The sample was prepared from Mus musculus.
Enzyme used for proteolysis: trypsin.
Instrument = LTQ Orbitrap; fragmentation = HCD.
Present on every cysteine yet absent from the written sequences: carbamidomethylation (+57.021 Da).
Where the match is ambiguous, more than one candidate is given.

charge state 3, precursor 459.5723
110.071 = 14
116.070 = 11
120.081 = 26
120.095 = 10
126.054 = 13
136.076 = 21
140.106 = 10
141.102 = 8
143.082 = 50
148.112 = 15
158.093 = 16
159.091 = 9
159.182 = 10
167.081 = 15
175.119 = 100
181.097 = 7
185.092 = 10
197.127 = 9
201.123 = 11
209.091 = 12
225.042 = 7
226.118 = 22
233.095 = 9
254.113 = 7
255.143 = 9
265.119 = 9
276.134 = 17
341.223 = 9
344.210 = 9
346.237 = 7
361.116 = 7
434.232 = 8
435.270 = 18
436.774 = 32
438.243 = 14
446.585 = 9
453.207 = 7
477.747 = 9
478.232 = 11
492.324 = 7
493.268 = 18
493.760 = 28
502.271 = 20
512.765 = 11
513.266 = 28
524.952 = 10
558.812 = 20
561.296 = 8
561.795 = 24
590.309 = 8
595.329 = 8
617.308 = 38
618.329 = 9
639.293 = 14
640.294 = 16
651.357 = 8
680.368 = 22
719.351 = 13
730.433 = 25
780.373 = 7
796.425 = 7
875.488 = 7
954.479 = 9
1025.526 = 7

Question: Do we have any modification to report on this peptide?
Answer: Yes - dimethylation on K5.

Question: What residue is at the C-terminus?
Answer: The residue is arginine (R).

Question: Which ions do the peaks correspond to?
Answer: 175.119: y1 +R, 590.309: y5, 719.351: y6 +E, 438.243: y7(2+) +K(+28.03), 502.271: y8(2+) +Q, 558.812: y9(2+) +I, 158.093: y1-NH3, 493.268: y8-H2O(2+), 493.760: y8-NH3(2+), 233.095: a2, 361.116: ECA internal

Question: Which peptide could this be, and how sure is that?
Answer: EMIQK(+28.03)ECAAIR
Posterior probability: 90%

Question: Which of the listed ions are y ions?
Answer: y1, y5, y6, y7, y8 and y9.

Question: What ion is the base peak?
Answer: The ion observed at m/z 175.119 is y1. It represents the last residue (R), charge 1+.

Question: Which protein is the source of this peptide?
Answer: AP-1 complex subunit gamma-1 (Ap1g1, P22892), residues 25 to 35.